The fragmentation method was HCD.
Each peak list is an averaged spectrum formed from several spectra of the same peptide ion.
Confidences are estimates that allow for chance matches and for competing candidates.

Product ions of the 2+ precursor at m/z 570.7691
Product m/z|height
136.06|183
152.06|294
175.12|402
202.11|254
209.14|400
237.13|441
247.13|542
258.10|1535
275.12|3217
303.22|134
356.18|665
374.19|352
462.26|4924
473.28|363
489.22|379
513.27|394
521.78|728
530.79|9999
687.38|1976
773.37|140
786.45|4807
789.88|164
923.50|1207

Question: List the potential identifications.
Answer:
  H[Phospho]HVDVGQIR - firm

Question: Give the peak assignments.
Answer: 462.26 y8^2, 786.45 y7, 687.38 y6, 923.50 y8, 521.78 p-98^2, 237.13 internal-HV, 175.12 y1, 209.14 internal-HV-28, 473.28 y4

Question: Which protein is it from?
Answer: Pyridoxal phosphate phosphatase YigL (yigL, P27848), residues 45 to 53.

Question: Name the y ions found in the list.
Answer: y1, y4, y6, y7 and y8.